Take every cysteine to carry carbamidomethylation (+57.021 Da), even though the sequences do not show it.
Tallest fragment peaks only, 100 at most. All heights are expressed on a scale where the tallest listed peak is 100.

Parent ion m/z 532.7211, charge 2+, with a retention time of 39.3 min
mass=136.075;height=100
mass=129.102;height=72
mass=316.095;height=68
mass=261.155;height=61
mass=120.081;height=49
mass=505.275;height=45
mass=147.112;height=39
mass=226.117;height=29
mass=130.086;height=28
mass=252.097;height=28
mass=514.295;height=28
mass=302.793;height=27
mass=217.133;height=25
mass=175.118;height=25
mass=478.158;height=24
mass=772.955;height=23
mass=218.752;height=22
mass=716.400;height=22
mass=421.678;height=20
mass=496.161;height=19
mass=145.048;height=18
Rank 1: (pyro)-QGM(ox)EDPFNK
Estimated probability: 0.99
Mods: cyclisation to pyroglutamate on the N-terminus and oxidation on M3
Formula: C45H65N11O17S
Bonds covered: 4 of 8
Organism: Planoprotostelium fungivorum
Annotation: y1 (147.112) | y2 (261.155) | y4 (505.275) | b3 (316.095) | y1-H2O (129.102) | y1-NH3 (130.086) | b3-CH4SO (252.097) | immonium F (120.081)

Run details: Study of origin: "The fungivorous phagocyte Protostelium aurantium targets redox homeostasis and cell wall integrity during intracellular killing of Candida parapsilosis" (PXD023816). Species listed for the study: Lodderomyces parapsilosis and Planoprotostelium fungivorum. The sample: material: amoeba trophozoite cytoplasmic granules; medium: 2 mM phosphate buffer with Candida parapsilosis as food; extract: 2% acetic acid extract of membrane pellet, 10 kDa concentrated. The digesting enzyme was trypsin. These spectra were measured on Q Exactive HF.